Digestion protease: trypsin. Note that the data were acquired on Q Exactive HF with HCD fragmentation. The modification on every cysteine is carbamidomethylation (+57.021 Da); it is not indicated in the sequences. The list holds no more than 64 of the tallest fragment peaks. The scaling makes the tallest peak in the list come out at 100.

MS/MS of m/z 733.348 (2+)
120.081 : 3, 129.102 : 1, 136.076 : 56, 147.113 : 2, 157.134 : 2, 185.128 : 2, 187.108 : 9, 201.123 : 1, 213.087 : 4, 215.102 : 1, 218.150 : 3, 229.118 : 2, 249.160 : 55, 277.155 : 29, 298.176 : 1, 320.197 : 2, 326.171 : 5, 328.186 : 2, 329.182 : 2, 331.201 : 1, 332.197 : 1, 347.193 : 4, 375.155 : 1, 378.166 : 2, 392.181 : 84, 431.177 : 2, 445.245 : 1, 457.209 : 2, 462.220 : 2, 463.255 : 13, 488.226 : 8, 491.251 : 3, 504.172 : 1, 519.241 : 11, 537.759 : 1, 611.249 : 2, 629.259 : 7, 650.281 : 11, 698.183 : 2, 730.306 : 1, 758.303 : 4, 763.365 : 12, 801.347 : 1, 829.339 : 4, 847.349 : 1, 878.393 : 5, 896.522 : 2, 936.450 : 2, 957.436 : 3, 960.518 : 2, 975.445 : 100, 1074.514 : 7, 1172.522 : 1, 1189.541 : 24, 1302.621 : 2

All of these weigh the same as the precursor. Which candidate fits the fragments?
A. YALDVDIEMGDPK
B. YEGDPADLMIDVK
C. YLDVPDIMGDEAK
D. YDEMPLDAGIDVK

C

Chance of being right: 0.99
Fragment ions: y1+ 147.11, y2+ 218.15, y3+ 347.19, y4+ 462.22, y5+ 519.24, y6+ 650.28, y7+ 763.37, y8+ 878.39, y9+ 975.45, y9++ 488.23, y10+ 1074.51, y10++ 537.76, y11+ 1189.54, y12+ 1302.62, b2+ 277.16, b3+ 392.18, b4+ 491.25, y1-H2O+ 129.10, y2-NH3+ 201.12, y3-H2O+ 329.18, y9-H2O+ 957.44, y11-NH3+ 1172.52, a2+ 249.16, a4+ 463.26, internal-DV-CO 187.11, internal-PD 213.09, internal-DV 215.10, internal-LD 229.12, internal-PDI 326.17, internal-LDV 328.19, internal-PDIM 457.21, internal-PDIMGD 629.26, Imm-Y 136.08